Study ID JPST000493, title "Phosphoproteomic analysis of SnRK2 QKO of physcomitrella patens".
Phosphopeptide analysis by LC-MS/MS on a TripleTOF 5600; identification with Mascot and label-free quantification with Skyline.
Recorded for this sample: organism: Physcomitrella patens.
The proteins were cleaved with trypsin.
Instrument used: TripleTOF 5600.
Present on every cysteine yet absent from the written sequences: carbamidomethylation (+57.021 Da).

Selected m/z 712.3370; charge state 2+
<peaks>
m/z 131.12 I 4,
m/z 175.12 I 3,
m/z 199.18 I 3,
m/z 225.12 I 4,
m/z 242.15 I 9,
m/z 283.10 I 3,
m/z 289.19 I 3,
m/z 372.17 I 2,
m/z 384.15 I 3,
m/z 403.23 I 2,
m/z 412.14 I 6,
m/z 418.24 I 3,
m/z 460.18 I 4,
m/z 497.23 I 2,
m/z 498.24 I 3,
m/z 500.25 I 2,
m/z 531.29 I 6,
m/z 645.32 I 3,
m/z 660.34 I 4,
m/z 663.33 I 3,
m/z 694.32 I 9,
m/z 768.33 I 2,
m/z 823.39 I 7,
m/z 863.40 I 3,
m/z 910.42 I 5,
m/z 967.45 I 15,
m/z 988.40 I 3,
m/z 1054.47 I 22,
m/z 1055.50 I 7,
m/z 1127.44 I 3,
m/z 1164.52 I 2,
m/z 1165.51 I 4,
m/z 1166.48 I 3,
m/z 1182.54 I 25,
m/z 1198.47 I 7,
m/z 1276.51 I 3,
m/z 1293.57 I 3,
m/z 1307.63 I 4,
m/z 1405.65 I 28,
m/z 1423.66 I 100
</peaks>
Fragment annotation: 175.12 -> y1 | 403.23 -> y3 | 531.29 -> y4 | 660.34 -> y5 | 823.39 -> y6 | 910.42 -> y7 | 967.45 -> y8 | 1054.47 -> y9 | 1182.54 -> y10 | 242.15 -> b2 | 1164.52 -> y10-H2O | 1165.51 -> y10-NH3 | 1293.57 -> y11-NH3 | 225.12 -> b2-NH3 | 497.23 -> b5-NH3
Rank 1: LQQSGSYEQLDR (90%)
Modifications: none
Formula: C59H94N18O23
Monoisotopic mass: 1422.6739 Da
Precursor mass error: -10.2 ppm
Cleavages seen: 9 of 11
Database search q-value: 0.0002
Neutral mass: 1422.659 Da